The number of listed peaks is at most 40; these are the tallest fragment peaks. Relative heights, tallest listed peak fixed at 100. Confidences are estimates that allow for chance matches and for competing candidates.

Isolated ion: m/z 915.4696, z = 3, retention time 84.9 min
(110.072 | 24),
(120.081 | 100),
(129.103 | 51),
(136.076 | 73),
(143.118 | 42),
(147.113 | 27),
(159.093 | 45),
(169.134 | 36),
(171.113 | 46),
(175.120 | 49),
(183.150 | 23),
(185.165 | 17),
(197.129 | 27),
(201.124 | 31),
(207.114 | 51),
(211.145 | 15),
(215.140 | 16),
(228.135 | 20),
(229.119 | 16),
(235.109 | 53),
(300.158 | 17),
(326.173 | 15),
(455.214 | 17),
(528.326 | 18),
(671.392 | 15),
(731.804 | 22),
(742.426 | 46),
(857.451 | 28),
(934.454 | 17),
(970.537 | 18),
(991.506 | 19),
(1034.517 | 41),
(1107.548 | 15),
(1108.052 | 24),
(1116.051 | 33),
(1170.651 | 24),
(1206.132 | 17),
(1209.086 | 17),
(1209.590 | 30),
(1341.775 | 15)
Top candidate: AYVPVEELLEGEEIDKWVEILDR
Est. probability: 60%
Fragment assignments: 136.076 Y immonium | 235.109 b2 | 207.114 a2 | 175.120 y1 | 159.093 W immonium | 1034.517 y17-H2O^2 | 1108.052 y18^2 | 1206.132 y20^2 | 455.214 PVEE internal | 300.158 LEG internal | 326.173 PVE internal

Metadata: Proteolysis: trypsin. For these spectra the fragmentation method was HCD.